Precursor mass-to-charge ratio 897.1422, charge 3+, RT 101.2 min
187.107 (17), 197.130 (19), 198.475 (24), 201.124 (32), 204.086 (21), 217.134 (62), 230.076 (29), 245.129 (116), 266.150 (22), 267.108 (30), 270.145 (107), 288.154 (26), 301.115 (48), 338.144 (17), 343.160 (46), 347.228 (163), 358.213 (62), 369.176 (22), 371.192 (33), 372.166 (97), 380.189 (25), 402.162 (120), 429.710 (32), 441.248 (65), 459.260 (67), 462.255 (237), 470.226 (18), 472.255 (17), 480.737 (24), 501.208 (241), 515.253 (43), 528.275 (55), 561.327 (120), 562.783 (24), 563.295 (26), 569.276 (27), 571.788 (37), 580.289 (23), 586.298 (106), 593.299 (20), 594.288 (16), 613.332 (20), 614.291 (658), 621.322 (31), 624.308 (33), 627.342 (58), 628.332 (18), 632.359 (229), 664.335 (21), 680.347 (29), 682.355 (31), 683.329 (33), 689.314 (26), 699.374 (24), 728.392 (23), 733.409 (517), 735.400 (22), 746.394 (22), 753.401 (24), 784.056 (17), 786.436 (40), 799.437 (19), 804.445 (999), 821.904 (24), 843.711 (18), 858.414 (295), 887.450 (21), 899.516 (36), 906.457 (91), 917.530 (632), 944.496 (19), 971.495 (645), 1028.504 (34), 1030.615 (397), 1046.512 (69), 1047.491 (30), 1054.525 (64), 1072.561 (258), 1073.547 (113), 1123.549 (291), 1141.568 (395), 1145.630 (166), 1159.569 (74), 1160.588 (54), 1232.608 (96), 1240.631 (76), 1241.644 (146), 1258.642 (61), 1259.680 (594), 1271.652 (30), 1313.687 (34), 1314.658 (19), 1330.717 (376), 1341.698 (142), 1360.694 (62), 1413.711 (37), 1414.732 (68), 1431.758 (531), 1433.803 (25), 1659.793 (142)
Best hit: YAHEIPFLTSVTANDLLATAVDSIK
ID confidence: secure, 99%
Modified residues: none | Formula: C122H193N29O39 | Theoretical neutral mass: 2688.4010 Da | Precursor mass error: +1.4 ppm | Explained intensity: 78% | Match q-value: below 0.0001 | Source protein: tRNA (guanine(26)-N(2))-dimethyltransferase (SMACR_01012, A0A8S8ZTR5) | Taxon: Sordaria macrospora | Measured neutral mass: 2688.405 Da
Labelled peaks: y8 = 804.445, b5 = 614.291, b8 = 971.495, y9 = 917.530, y12 = 1259.680, y14 = 1431.758, y7 = 733.409, y10 = 1030.615, b10-H2O = 1141.568, y13 = 1330.717, b7 = 858.414, b4 = 501.208, y4 = 462.255, y6 = 632.359, y11 = 1145.630, y3 = 347.228, b15 = 1659.793, int(TAND) = 402.162, y5 = 561.327, int(PF) = 245.129, int(TSV-H2O) = 270.145, a5 = 586.298, b3 = 372.166, b11-H2O = 1240.631, b10 = 1159.569, y14-NH3 = 1414.732, int(PFLT) = 459.260, b9-H2O = 1054.525, int(PF-CO) = 217.134, int(IPF) = 358.213, b11 = 1258.642, int(AND) = 301.115, int(NDL) = 343.160, y8-H2O = 786.436, y9-H2O = 899.516, y13-NH3 = 1313.687, int(VT) = 201.124, b7++ = 429.710, int(HE) = 267.108, b12++ = 680.347, int(ND) = 230.076, int(TSV) = 288.154, int(HEI) = 380.189, b10++ = 580.289, int(AHE) = 338.144, int(SV) = 187.107

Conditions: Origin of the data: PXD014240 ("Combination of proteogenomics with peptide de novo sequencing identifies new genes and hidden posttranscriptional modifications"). Taxonomy: Sordaria macrospora. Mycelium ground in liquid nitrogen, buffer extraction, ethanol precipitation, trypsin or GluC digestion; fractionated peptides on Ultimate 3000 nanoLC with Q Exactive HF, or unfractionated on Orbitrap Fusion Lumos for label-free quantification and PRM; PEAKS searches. Sample details: strain: R19027 (wild type); genotype: wild type; genome: PRJNA391581; material: mycelium; time: 7 days; medium: BMM liquid medium; method: trypsin digestion, pH 8. Proteolytic enzyme: trypsin.